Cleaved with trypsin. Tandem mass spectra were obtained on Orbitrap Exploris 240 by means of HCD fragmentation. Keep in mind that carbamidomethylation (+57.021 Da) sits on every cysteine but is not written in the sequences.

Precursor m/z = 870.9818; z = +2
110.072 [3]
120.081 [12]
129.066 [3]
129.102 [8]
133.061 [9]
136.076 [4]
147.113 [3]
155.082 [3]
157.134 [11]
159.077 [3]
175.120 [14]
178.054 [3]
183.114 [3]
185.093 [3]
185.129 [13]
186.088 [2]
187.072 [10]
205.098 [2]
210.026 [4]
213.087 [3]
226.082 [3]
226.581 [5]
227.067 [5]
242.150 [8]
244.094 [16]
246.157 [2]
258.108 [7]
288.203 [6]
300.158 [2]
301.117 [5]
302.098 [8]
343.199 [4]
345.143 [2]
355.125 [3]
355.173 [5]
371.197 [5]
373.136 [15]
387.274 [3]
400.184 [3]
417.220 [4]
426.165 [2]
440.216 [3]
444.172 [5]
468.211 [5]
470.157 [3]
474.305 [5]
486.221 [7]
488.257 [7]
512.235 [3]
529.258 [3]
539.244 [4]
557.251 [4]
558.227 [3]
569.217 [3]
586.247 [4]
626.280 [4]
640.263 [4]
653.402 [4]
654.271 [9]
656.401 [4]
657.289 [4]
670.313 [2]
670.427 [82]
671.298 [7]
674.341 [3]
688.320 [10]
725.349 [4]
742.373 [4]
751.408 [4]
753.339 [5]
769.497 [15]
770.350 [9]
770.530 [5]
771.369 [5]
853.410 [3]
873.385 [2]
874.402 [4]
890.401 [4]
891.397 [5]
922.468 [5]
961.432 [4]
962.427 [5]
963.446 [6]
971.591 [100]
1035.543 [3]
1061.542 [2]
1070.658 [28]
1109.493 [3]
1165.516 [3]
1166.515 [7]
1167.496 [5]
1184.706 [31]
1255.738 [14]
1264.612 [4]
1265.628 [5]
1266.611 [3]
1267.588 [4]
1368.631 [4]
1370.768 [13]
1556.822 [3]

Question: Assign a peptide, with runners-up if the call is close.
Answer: LAGQ[Deamidated]DANVTTVPVSVLR (99%)

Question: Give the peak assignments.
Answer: int AG at 129.066, a2 at 157.134, int GQ[Deamidated]-CO at 159.077, y1 at 175.120, b2 at 185.129, int AN at 186.088, int GQ[Deamidated] at 187.072, b3 at 242.150, int AGQ[Deamidated] at 258.108, y2 at 288.203, int DAN at 301.117, int GQ[Deamidated]D at 302.098, a4 at 343.199, b4 at 371.197, int AGQ[Deamidated]D at 373.136, y3 at 387.274, int DANV at 400.184, b5-H2O at 468.211, y4 at 474.305, b5 at 486.221, b6-H2O at 539.244, y6-NH3 at 653.402, b7-NH3 at 654.271, y6 at 670.427, b7 at 671.298, b8-NH3 at 753.339, y7 at 769.497, b9-H2O at 853.410, y9 at 971.591, y10 at 1070.658, y11 at 1184.706, y12 at 1255.738, y13 at 1370.768, y15 at 1556.822

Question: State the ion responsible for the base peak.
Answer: The ion observed at m/z 971.591 is y9. It represents the last 9 residues (TTVPVSVLR), charge 1+.

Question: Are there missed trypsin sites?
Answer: Count: 0.